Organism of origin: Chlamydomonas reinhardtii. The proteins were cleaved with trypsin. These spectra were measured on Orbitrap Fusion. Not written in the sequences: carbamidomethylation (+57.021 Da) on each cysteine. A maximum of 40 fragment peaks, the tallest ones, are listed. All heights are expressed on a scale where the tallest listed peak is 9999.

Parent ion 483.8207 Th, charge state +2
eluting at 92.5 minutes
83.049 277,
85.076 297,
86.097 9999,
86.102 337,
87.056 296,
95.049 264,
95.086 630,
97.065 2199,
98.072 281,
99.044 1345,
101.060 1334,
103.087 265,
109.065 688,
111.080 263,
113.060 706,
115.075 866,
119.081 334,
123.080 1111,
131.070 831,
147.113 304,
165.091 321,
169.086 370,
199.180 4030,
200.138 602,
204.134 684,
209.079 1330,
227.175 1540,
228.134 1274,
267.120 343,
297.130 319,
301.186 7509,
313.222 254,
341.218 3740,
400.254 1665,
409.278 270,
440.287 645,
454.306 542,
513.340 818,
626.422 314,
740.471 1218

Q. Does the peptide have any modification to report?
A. No, there is none to report.

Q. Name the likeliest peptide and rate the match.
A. ILNLIVPGK
Estimated confidence: almost certain, 99%

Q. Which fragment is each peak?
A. imm L/I at 86.097, imm N at 87.056, y1 at 147.113, a2 at 199.180, internal LN-CO at 200.138, y2 at 204.134, b2 at 227.175, internal LN at 228.134, y3 at 301.186, a3 at 313.222, b3 at 341.218, y4 at 400.254, internal NLIV at 440.287, b4 at 454.306, y5 at 513.340, y6 at 626.422, y7 at 740.471

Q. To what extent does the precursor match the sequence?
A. Taking 483.8210 as the calculated m/z, the error equals -0.5 ppm.

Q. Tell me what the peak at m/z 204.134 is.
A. Identity of m/z 204.134: y2 - the last 2 residues (GK), charge 1+.